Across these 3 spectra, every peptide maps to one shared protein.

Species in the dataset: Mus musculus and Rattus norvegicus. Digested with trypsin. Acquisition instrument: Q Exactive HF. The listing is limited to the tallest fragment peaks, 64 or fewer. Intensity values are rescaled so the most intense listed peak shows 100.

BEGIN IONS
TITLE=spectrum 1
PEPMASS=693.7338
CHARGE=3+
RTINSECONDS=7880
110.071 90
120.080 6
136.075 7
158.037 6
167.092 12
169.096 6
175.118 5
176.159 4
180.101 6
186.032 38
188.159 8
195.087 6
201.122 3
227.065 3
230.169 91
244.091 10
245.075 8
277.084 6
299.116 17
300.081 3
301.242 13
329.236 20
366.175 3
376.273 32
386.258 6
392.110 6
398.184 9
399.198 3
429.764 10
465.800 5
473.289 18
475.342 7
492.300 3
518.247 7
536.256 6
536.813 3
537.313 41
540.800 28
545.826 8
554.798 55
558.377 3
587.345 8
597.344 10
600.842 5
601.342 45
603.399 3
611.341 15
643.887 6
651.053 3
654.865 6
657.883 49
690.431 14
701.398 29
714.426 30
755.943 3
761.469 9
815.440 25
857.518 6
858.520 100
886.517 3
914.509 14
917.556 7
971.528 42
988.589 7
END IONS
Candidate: [+229.1629]-VGSLDNVGHLPAGGTVK[+229.1629] (firm, 99%)
What each peak is: 376.273: y1; 475.342: y2; 690.431: y5; 761.469: y6; 858.520: y7; 429.764: y7(2+); 329.236: b1; 386.258: b2; 473.289: b3; 701.398: b5; 815.440: b6; 914.509: b7; 971.528: b8; 554.798: b9(2+); 611.341: b10(2+); 558.377: y3-H2O; 545.826: y9-H2O(2+); 301.242: a1; 886.517: a7; 167.092: int(GH-CO); 169.096: int(PA); 195.087: int(GH); 201.122: int(SL); 110.071: imm H; 230.169: cleaved tag

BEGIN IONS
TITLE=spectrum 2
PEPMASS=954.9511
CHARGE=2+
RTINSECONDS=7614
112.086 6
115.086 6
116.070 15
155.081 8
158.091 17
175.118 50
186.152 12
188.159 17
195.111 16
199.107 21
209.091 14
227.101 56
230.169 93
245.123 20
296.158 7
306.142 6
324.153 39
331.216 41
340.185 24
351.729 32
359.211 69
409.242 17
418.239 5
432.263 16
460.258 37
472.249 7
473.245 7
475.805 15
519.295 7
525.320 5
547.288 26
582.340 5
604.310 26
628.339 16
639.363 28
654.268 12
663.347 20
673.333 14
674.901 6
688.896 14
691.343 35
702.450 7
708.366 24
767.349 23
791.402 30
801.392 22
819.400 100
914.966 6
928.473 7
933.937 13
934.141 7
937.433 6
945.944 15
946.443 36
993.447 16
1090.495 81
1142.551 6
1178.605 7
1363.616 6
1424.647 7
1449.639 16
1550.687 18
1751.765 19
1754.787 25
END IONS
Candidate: [+229.1629]-ETSGSQPPELC[+45.9877]SGVSR (firm, 99%)
What each peak is: 175.118: y1; 418.239: y4; 654.268: y6; 767.349: y7; 993.447: y9; 1090.495: y10; 1449.639: y14; 1550.687: y15; 359.211: b1; 460.258: b2; 547.288: b3; 604.310: b4; 691.343: b5; 819.400: b6; 1142.551: b9; 158.091: y1-NH3; 245.123: y2-NH3; 673.333: b5-H2O; 801.392: b6-H2O; 331.216: a1; 432.263: a2; 519.295: a3; 663.347: a5; 791.402: a6; 945.944: parent-H2O(2+); 946.443: parent-NH3(2+); 195.111: int(PP); 199.107: int(PE-CO); 209.091: int(PE-H2O); 227.101: int(PE); 306.142: int(PPE-H2O); 324.153: int(PPE); 340.185: int(PEL); 112.086: imm R-NH3; 230.169: cleaved tag

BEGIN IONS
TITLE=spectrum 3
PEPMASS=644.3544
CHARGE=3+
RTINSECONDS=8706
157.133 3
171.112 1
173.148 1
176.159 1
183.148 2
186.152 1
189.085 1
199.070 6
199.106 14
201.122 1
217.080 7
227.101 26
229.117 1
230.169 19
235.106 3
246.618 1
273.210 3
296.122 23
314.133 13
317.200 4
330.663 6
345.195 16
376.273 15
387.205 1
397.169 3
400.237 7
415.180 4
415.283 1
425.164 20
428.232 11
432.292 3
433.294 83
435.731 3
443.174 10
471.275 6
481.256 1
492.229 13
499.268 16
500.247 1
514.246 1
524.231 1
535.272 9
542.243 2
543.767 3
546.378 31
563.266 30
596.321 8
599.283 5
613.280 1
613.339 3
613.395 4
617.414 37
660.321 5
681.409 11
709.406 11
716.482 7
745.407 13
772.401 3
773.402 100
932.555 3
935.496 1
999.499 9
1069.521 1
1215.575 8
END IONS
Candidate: [+229.1629]-DM[+15.9949]APLPESEVALGK[+229.1629] (firm, 99%)
What each peak is: 376.273: y1; 433.294: y2; 546.378: y3; 617.414: y4; 716.482: y5; 932.555: y7; 345.195: b1; 492.229: b2; 563.266: b3; 660.321: b4; 773.402: b5; 999.499: b7; 1215.575: b9; 415.283: y2-H2O; 428.232: b2-CH4SO; 499.268: b3-CH4SO; 596.321: b4-CH4SO; 709.406: b5-CH4SO; 935.496: b7-CH4SO; 317.200: a1; 535.272: a3; 745.407: a5; 171.112: int(VA); 189.085: int(ES-CO); 199.070: int(ES-H2O); 199.106: int(PE-CO); 201.122: int(EV-CO); 217.080: int(ES); 227.101: int(PE); 229.117: int(EV); 296.122: int(PES-H2O); 314.133: int(PES); 443.174: int(PESE); 542.243: int(PESEV); 613.280: int(PESEVA); 230.169: cleaved tag

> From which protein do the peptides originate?
Microtubule-associated protein 4 (Map4, Q5M7W5, Rattus norvegicus).

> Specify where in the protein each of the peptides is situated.
DMAPLPESEVALGK (476-489), ETSGSQPPELCSGVSR (627-642), VGSLDNVGHLPAGGTVK (976-992).

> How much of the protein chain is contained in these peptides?
Coverage 4% (47/1057 residues).